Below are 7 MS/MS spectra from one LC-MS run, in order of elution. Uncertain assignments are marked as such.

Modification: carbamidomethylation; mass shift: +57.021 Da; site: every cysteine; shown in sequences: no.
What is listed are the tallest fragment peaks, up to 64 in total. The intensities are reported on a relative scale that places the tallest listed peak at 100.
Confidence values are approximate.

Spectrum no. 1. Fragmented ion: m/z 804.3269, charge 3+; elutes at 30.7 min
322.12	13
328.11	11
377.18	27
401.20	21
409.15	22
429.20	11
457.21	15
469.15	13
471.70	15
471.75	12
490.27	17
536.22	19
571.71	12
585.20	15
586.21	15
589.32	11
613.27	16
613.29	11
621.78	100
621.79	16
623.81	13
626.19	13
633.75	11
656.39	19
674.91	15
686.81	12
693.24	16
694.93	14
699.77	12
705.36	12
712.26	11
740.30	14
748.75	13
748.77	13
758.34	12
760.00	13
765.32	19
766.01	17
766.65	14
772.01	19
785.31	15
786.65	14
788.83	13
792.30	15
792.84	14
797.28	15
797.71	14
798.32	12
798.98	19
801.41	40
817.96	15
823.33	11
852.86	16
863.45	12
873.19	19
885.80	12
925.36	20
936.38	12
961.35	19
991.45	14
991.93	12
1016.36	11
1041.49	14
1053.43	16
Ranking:
- QHY(ph)LSSEDEPDDNPDVLDSR (confidence 40%)
- QHYLS(ph)SEDEPDDNPDVLDSR (confidence 30%)
- QHYLSS(ph)EDEPDDNPDVLDSR (confidence 20%)
Too few site-determining ions to place the modification firmly.
From protein: Biorientation of chromosomes in cell division protein 1-like 1 (BOD1L1, Q8NFC6)
Ions assigned (top candidate):
322.12	13	unknown
328.11	11	internal PDD
377.18	27	y3
401.20	21	y7++
409.15	22	unknown
429.20	11	unknown
457.21	15	unknown
469.15	13	unknown
471.70	15	unknown
471.75	12	unknown
490.27	17	y4
536.22	19	unknown
571.71	12	unknown
585.20	15	b9++
586.21	15	unknown
589.32	11	y5
613.27	16	y11-NH3++
613.29	11	unknown
621.78	100	y11++
621.79	16	unknown
623.81	13	unknown
626.19	13	unknown
633.75	11	unknown
656.39	19	unknown
674.91	15	unknown
686.81	12	unknown
693.24	16	unknown
694.93	14	unknown
699.77	12	unknown
705.36	12	unknown
712.26	11	unknown
740.30	14	unknown
748.75	13	unknown
748.77	13	b12++
758.34	12	unknown
760.00	13	unknown
765.32	19	unknown
766.01	17	unknown
766.65	14	unknown
772.01	19	unknown
785.31	15	unknown
786.65	14	unknown
788.83	13	unknown
792.30	15	unknown
792.84	14	unknown
797.28	15	b13-NH3++
797.71	14	unknown
798.32	12	precursor-H2O+++
798.98	19	unknown
801.41	40	y7
817.96	15	unknown
823.33	11	unknown
852.86	16	unknown
863.45	12	unknown
873.19	19	unknown
885.80	12	unknown
925.36	20	b7
936.38	12	unknown
961.35	19	b16++
991.45	14	unknown
991.93	12	unknown
1016.36	11	unknown
1041.49	14	unknown
1053.43	16	unknown

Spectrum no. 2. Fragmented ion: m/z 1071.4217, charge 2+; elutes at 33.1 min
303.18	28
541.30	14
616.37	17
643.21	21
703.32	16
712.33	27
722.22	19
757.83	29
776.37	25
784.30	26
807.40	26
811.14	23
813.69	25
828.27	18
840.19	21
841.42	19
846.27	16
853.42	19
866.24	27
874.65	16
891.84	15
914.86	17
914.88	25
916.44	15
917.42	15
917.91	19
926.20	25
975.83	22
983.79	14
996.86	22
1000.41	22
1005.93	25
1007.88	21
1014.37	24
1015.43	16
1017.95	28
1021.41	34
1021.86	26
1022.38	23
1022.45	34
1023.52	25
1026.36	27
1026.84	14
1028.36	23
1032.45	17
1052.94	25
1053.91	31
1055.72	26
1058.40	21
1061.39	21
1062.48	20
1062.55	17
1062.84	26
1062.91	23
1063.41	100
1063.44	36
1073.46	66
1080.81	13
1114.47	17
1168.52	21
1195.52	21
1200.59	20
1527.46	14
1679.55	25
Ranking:
- AQDY(ph)TWEDHGY(ph)SLIQR (confidence 55%)
- AQDYT(ph)WEDHGY(ph)SLIQR (confidence 25%)
- AQDY(ph)TWEDHGYS(ph)LIQR (confidence 10%)
Too few site-determining ions to place the modification firmly.
From protein: Sestrin-2 (SESN2, P58004)
Ions assigned (top candidate):
303.18	28	y2
541.30	14	unknown
616.37	17	y5
643.21	21	unknown
703.32	16	unknown
712.33	27	unknown
722.22	19	unknown
757.83	29	unknown
776.37	25	unknown
784.30	26	unknown
807.40	26	unknown
811.14	23	unknown
813.69	25	unknown
828.27	18	b6-NH3
840.19	21	unknown
841.42	19	unknown
846.27	16	unknown
853.42	19	unknown
866.24	27	unknown
874.65	16	unknown
891.84	15	unknown
914.86	17	unknown
914.88	25	unknown
916.44	15	y7
917.42	15	unknown
917.91	19	unknown
926.20	25	unknown
975.83	22	unknown
983.79	14	unknown
996.86	22	unknown
1000.41	22	unknown
1005.93	25	unknown
1007.88	21	unknown
1014.37	24	unknown
1015.43	16	unknown
1017.95	28	unknown
1021.41	34	unknown
1021.86	26	unknown
1022.38	23	unknown
1022.45	34	precursor-H3PO4++
1023.52	25	unknown
1026.36	27	unknown
1026.84	14	unknown
1028.36	23	unknown
1032.45	17	unknown
1052.94	25	unknown
1053.91	31	unknown
1055.72	26	unknown
1058.40	21	unknown
1061.39	21	unknown
1062.48	20	unknown
1062.55	17	unknown
1062.84	26	unknown
1062.91	23	precursor-NH3++
1063.41	100	unknown
1063.44	36	unknown
1073.46	66	unknown
1080.81	13	unknown
1114.47	17	unknown
1168.52	21	y9
1195.52	21	unknown
1200.59	20	unknown
1527.46	14	unknown
1679.55	25	unknown

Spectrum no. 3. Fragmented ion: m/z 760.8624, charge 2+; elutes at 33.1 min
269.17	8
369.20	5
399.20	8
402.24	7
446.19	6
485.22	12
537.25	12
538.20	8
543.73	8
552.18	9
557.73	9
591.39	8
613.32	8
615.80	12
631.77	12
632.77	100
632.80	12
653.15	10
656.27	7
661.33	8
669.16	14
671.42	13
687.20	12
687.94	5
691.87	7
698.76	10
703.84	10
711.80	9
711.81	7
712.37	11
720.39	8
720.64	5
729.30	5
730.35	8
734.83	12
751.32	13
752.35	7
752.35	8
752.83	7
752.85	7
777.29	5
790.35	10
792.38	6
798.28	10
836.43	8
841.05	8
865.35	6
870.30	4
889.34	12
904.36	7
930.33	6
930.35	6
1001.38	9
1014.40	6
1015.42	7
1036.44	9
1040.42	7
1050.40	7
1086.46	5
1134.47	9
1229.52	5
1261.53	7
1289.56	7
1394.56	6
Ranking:
- NSY(ph)VRDDAIFIK (confidence 85%)
- something unlisted (confidence 15%)
Mods: phosphorylation on Y3
Theoretical neutral mass: 1519.7072 Da
Matched intensity: 12%
From protein: TNF receptor-associated factor 2 (TRAF2, Q12933)
Stretches of unproven order: S2-D7, I11-K12
Ions assigned:
269.17	8	unknown
369.20	5	unknown
399.20	8	unknown
402.24	7	unknown
446.19	6	unknown
485.22	12	unknown
537.25	12	unknown
538.20	8	unknown
543.73	8	unknown
552.18	9	unknown
557.73	9	b9++
591.39	8	y5
613.32	8	unknown
615.80	12	unknown
631.77	12	unknown
632.77	100	unknown
632.80	12	unknown
653.15	10	unknown
656.27	7	unknown
661.33	8	unknown
669.16	14	unknown
671.42	13	unknown
687.20	12	unknown
687.94	5	unknown
691.87	7	unknown
698.76	10	unknown
703.84	10	y11++
711.80	9	unknown
711.81	7	unknown
712.37	11	unknown
720.39	8	unknown
720.64	5	unknown
729.30	5	unknown
730.35	8	unknown
734.83	12	unknown
751.32	13	unknown
752.35	7	precursor-NH3++
752.35	8	unknown
752.83	7	unknown
752.85	7	precursor-NH3++ isotope
777.29	5	unknown
790.35	10	unknown
792.38	6	unknown
798.28	10	b6-NH3
836.43	8	unknown
841.05	8	unknown
865.35	6	unknown
870.30	4	unknown
889.34	12	unknown
904.36	7	unknown
930.33	6	b7
930.35	6	unknown
1001.38	9	b8
1014.40	6	unknown
1015.42	7	unknown
1036.44	9	unknown
1040.42	7	unknown
1050.40	7	unknown
1086.46	5	unknown
1134.47	9	unknown
1229.52	5	unknown
1261.53	7	b10
1289.56	7	unknown
1394.56	6	unknown

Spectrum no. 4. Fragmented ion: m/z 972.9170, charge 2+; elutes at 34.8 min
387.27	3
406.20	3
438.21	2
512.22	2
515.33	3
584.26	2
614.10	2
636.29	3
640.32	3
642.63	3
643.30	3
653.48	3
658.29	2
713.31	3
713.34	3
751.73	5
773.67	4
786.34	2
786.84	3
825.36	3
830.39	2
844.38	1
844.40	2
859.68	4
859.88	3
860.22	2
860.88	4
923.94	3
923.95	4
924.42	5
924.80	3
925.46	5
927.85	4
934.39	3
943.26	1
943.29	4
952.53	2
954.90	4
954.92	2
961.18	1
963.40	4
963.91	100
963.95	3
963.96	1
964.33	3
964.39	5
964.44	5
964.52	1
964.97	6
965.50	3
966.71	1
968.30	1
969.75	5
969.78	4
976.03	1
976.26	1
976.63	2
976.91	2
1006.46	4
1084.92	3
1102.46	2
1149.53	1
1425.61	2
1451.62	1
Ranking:
- EPFFHGQDNY(ph)DQLVR (confidence 90%)
Mods: phosphorylation on Y10
Theoretical neutral mass: 1943.8203 Da
Matched intensity: 46%
From protein: Casein kinase II subunit alpha' (CSNK2A2, P19784)
Stretches of unproven order: E1-P2, F4-H5, G6-Q7, D8-D11, L13-R15
Ions assigned:
387.27	3	y3
406.20	3	unknown
438.21	2	unknown
512.22	2	unknown
515.33	3	y4
584.26	2	unknown
614.10	2	unknown
636.29	3	unknown
640.32	3	unknown
642.63	3	unknown
643.30	3	unknown
653.48	3	unknown
658.29	2	b5
713.31	3	unknown
713.34	3	unknown
751.73	5	unknown
773.67	4	unknown
786.34	2	y12++
786.84	3	y12++ isotope
825.36	3	b7-H2O
830.39	2	unknown
844.38	1	unknown
844.40	2	unknown
859.68	4	unknown
859.88	3	y13++
860.22	2	unknown
860.88	4	unknown
923.94	3	precursor-H3PO4++
923.95	4	unknown
924.42	5	unknown
924.80	3	unknown
925.46	5	unknown
927.85	4	unknown
934.39	3	unknown
943.26	1	unknown
943.29	4	unknown
952.53	2	unknown
954.90	4	unknown
954.92	2	unknown
961.18	1	unknown
963.40	4	unknown
963.91	100	precursor-H2O++
963.95	3	unknown
963.96	1	unknown
964.33	3	unknown
964.39	5	precursor-NH3++
964.44	5	unknown
964.52	1	unknown
964.97	6	unknown
965.50	3	unknown
966.71	1	unknown
968.30	1	unknown
969.75	5	unknown
969.78	4	unknown
976.03	1	unknown
976.26	1	unknown
976.63	2	unknown
976.91	2	unknown
1006.46	4	unknown
1084.92	3	unknown
1102.46	2	y8
1149.53	1	unknown
1425.61	2	unknown
1451.62	1	unknown

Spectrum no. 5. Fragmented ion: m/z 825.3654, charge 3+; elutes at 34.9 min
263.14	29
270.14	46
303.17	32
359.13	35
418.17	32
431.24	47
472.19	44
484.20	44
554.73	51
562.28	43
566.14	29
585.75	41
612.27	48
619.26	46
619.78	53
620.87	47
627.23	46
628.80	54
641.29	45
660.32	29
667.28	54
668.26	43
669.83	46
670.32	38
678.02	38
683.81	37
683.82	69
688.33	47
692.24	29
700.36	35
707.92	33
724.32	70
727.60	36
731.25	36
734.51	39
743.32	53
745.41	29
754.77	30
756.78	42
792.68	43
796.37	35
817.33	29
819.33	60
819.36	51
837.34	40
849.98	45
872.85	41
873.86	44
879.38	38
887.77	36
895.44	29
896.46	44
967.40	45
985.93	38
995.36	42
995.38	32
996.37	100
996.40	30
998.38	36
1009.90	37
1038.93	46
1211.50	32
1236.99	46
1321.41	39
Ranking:
- VEVKPY(ph)VLDDQLCDECQGAR (confidence 99%)
Mods: phosphorylation on Y6
Theoretical neutral mass: 2473.0655 Da
Matched intensity: 22%
From protein: Cytoplasmic polyadenylation element-binding protein 4 (CPEB4, Q17RY0)
Stretches of unproven order: V1-K4, P5-Y6, L8-D9, D14-C16, G18-R20
Ions assigned:
263.14	29	unknown
270.14	46	unknown
303.17	32	y3
359.13	35	unknown
418.17	32	y7++
431.24	47	y4
472.19	44	unknown
484.20	44	unknown
554.73	51	y9++
562.28	43	b9++
566.14	29	unknown
585.75	41	unknown
612.27	48	unknown
619.26	46	unknown
619.78	53	b10++
620.87	47	unknown
627.23	46	unknown
628.80	54	unknown
641.29	45	unknown
660.32	29	unknown
667.28	54	y11-H2O++
668.26	43	unknown
669.83	46	unknown
670.32	38	unknown
678.02	38	unknown
683.81	37	unknown
683.82	69	b11++
688.33	47	unknown
692.24	29	unknown
700.36	35	unknown
707.92	33	unknown
724.32	70	unknown
727.60	36	unknown
731.25	36	unknown
734.51	39	unknown
743.32	53	unknown
745.41	29	unknown
754.77	30	unknown
756.78	42	unknown
792.68	43	unknown
796.37	35	b6
817.33	29	y7-H2O
819.33	60	unknown
819.36	51	precursor-H2O+++
837.34	40	unknown
849.98	45	unknown
872.85	41	unknown
873.86	44	unknown
879.38	38	unknown
887.77	36	unknown
895.44	29	b7
896.46	44	unknown
967.40	45	unknown
985.93	38	unknown
995.36	42	y8
995.38	32	unknown
996.37	100	unknown
996.40	30	unknown
998.38	36	unknown
1009.90	37	y16++
1038.93	46	unknown
1211.50	32	unknown
1236.99	46	unknown
1321.41	39	unknown

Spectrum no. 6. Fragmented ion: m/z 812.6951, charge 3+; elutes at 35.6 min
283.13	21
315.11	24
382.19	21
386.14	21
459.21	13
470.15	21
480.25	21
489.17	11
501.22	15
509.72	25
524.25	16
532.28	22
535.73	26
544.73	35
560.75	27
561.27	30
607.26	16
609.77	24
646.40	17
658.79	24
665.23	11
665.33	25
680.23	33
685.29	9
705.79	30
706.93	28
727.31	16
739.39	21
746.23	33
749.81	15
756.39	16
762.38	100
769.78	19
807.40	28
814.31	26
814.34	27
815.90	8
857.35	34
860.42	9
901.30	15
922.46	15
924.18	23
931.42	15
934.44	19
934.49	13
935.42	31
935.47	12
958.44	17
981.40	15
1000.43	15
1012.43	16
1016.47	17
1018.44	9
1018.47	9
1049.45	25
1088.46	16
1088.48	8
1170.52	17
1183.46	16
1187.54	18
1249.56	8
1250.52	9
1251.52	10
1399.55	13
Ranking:
- GATGATTTIY(ph)AVEADGDPNAGFEK (confidence 80%)
- something unlisted (confidence 20%)
Ions assigned:
283.13	21	unknown
315.11	24	unknown
382.19	21	unknown
386.14	21	unknown
459.21	13	b6
470.15	21	unknown
480.25	21	y4
489.17	11	unknown
501.22	15	unknown
509.72	25	unknown
524.25	16	unknown
532.28	22	unknown
535.73	26	unknown
544.73	35	unknown
560.75	27	y11++
561.27	30	unknown
607.26	16	unknown
609.77	24	unknown
646.40	17	unknown
658.79	24	unknown
665.23	11	unknown
665.33	25	y6
680.23	33	unknown
685.29	9	unknown
705.79	30	unknown
706.93	28	unknown
727.31	16	unknown
739.39	21	unknown
746.23	33	unknown
749.81	15	unknown
756.39	16	b9-H2O
762.38	100	y7
769.78	19	unknown
807.40	28	unknown
814.31	26	unknown
814.34	27	unknown
815.90	8	unknown
857.35	34	unknown
860.42	9	unknown
901.30	15	unknown
922.46	15	unknown
924.18	23	unknown
931.42	15	unknown
934.44	19	y9
934.49	13	unknown
935.42	31	unknown
935.47	12	unknown
958.44	17	unknown
981.40	15	unknown
1000.43	15	unknown
1012.43	16	unknown
1016.47	17	unknown
1018.44	9	unknown
1018.47	9	unknown
1049.45	25	y10
1088.46	16	b11
1088.48	8	unknown
1170.52	17	unknown
1183.46	16	unknown
1187.54	18	b12
1249.56	8	unknown
1250.52	9	unknown
1251.52	10	unknown
1399.55	13	unknown

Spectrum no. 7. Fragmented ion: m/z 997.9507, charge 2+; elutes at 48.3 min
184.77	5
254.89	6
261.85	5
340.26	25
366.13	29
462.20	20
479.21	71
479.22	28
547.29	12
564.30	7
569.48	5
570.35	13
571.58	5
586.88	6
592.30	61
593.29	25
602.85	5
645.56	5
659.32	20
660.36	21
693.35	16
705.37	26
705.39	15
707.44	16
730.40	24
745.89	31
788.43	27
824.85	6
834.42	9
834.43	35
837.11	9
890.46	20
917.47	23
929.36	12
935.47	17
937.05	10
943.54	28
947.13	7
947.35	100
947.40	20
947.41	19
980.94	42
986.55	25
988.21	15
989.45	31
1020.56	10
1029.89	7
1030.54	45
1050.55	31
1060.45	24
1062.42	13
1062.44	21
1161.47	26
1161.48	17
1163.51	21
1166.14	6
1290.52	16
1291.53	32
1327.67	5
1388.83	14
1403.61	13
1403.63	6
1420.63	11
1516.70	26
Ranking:
- DSYLILETLPTEY(ph)DSR (confidence 90%)
Mods: phosphorylation on Y13
Theoretical neutral mass: 1993.8922 Da
Matched intensity: 41%
From protein: 26S proteasome regulatory subunit 6A (PSMC3, P17980)
Stretches of unproven order: D1-Y3, P10-R16
Ions assigned:
184.77	5	unknown
254.89	6	unknown
261.85	5	unknown
340.26	25	unknown
366.13	29	b3
462.20	20	unknown
479.21	71	b4
479.22	28	unknown
547.29	12	unknown
564.30	7	unknown
569.48	5	unknown
570.35	13	unknown
571.58	5	unknown
586.88	6	unknown
592.30	61	b5
593.29	25	unknown
602.85	5	unknown
645.56	5	unknown
659.32	20	unknown
660.36	21	unknown
693.35	16	unknown
705.37	26	unknown
705.39	15	b6
707.44	16	unknown
730.40	24	unknown
745.89	31	unknown
788.43	27	unknown
824.85	6	unknown
834.42	9	unknown
834.43	35	b7
837.11	9	unknown
890.46	20	unknown
917.47	23	b8-H2O
929.36	12	y7-H2O
935.47	17	b8
937.05	10	unknown
943.54	28	unknown
947.13	7	unknown
947.35	100	y7
947.40	20	unknown
947.41	19	unknown
980.94	42	unknown
986.55	25	unknown
988.21	15	unknown
989.45	31	precursor-NH3++
1020.56	10	unknown
1029.89	7	unknown
1030.54	45	b9-H2O
1050.55	31	unknown
1060.45	24	y8
1062.42	13	unknown
1062.44	21	unknown
1161.47	26	unknown
1161.48	17	y9
1163.51	21	unknown
1166.14	6	unknown
1290.52	16	y10
1291.53	32	unknown
1327.67	5	unknown
1388.83	14	unknown
1403.61	13	y11
1403.63	6	unknown
1420.63	11	unknown
1516.70	26	y12

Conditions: The specimen is from Homo sapiens. Protease for the digest: trypsin.